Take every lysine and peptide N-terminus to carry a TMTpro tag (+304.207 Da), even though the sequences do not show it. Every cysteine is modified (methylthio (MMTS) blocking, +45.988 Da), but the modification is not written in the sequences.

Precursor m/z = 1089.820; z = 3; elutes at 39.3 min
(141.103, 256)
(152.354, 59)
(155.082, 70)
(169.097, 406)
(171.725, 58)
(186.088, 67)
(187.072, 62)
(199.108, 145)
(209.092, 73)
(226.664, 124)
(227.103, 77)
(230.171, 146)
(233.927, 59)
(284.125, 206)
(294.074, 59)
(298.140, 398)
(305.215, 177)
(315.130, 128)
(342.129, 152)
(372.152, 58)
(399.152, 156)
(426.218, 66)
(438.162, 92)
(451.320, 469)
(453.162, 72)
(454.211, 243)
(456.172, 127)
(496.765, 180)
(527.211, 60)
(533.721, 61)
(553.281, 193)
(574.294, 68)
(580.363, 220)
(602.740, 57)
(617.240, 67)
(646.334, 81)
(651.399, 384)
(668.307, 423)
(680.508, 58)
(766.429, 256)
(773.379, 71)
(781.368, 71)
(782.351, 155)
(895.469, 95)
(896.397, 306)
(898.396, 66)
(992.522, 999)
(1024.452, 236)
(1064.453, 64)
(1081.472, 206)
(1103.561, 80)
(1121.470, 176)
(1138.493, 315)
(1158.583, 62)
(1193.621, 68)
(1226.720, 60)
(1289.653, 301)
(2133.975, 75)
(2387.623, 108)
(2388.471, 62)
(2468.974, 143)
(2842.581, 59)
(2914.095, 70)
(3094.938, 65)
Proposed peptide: CVDNNQGGPGEDGAQGEPAEPEDAEK (99%)
Modified residues: only the fixed ones | Monoisotopic mass: 3266.4589 Da | Intensity explained: 80% | Cleavages seen: 15 of 25 | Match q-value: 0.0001 | Neutral mass: 3266.438 Da | Specificity: one end was not made by the enzyme | Order taken from the database: P9-E17, P18-E20
Annotation:
m/z 992.522: y6
m/z 451.320: y1
m/z 668.307: b3
m/z 169.097: internal PA
m/z 298.140: internal EPA
m/z 651.399: y3
m/z 1138.493: b8
m/z 896.397: b5
m/z 1289.653: y9
m/z 141.103: internal PA-CO
m/z 766.429: y4
m/z 454.211: b1
m/z 1024.452: b6
m/z 580.363: y2
m/z 284.125: internal PGE
m/z 1081.472: b7
m/z 553.281: b2
m/z 496.765: y6^2+
m/z 305.215: whole tag
m/z 1121.470: b8-NH3
m/z 399.152: internal PGED
m/z 782.351: b4
m/z 342.129: internal PED
m/z 199.108: internal EP-CO
m/z 315.130: internal QGE
m/z 456.172: internal PGEDG
m/z 895.469: y5
m/z 1103.561: y7-H2O
m/z 227.103: internal EP
m/z 209.092: internal EP-H2O
m/z 155.082: internal GP
m/z 186.088: internal QG
m/z 426.218: a1
m/z 1064.453: b7-NH3
m/z 187.072: internal GE
m/z 527.211: internal PGEDGA
m/z 372.152: internal DGAQ

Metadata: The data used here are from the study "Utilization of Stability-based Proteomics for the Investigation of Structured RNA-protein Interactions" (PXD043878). Species sampled: Homo sapiens. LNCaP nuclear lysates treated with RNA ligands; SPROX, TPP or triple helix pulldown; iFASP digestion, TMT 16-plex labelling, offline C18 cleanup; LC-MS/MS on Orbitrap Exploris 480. Experimental condition: strain: LNCaP; material: nuclear lysate. Cleaved with trypsin. Data were collected with HCD fragmentation on Orbitrap Exploris 480.